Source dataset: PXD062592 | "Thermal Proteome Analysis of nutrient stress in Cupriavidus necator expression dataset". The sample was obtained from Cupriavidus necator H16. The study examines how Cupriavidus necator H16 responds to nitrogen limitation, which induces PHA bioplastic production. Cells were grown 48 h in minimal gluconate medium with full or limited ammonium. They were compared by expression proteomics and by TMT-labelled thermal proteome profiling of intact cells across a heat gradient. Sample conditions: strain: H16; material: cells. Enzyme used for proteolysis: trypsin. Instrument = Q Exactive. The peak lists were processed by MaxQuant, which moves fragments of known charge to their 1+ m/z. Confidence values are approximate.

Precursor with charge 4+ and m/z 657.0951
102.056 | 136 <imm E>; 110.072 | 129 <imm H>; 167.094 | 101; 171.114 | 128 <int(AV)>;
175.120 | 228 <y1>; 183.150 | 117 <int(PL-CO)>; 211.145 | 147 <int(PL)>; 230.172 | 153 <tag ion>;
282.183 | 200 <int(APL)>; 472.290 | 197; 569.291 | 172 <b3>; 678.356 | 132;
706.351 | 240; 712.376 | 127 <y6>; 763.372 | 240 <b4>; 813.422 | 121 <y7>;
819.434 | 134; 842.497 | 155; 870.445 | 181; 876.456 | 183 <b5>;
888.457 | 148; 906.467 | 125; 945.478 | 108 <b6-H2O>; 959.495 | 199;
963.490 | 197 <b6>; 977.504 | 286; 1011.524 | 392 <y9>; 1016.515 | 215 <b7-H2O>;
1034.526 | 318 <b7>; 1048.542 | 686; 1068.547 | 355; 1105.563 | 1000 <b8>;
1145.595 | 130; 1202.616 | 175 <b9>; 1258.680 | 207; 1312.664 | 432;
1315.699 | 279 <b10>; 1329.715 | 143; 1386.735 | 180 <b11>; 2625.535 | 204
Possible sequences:
- (+229.16)-SHDH(+57.02)LSAAPLAVEPTTGETHLR, 60%
- (+229.16)-SHDHLSAAPLAVEPTTGETH(+57.02)LR, 5%
Too few site-determining ions to place the modification firmly.